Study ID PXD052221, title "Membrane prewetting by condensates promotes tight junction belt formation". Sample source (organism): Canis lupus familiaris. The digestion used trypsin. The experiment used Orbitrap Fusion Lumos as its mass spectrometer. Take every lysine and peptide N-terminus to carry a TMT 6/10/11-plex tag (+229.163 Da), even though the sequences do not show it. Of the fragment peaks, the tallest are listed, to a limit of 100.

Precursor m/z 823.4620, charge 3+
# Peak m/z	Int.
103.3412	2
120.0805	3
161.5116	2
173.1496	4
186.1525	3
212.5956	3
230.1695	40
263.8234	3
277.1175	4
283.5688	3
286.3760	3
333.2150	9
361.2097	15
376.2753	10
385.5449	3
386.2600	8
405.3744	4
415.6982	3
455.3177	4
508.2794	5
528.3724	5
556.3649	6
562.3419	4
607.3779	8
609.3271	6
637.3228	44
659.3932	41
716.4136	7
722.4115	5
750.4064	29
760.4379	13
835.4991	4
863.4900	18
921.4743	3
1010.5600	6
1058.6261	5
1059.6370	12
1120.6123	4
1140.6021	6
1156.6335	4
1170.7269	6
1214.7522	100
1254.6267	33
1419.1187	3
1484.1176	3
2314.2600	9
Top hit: MFEIIFEDPKTPGEK, 0.99
Mods: only the fixed ones; Elemental formula: C106[13C]12H185N20[15N]3O31S; Theoretical neutral mass: 2467.3641 Da; Matched intensity: 77%; Bond coverage: 11 of 14; Protein match: Bifunctional glutamate/proline--tRNA ligase (EPRS1, A0A8P0SFT2); Residues: 1248-1262; Taxon: Canis lupus; Precursor neutral mass: 2467.364 Da; Order not fixed by the main ion series: E7-D8, P9-K10, G13-E14
Fragment annotation: imm F (120.08), tag ion (230.17), int. FE (277.12), a1+ (333.22), b1+ (361.21), y1+ (376.28), int. PK (455.32), b2+ (508.28), int. PKT (556.36), y3+ (562.34), a3+ (609.33), b3+ (637.32), y4+ (659.39), a4+ (722.41), b4+ (750.41), y5+ (760.44), a5+ (835.50), b5+ (863.49), b6+ (1010.56), y7+ (1214.75), b8+ (1254.63)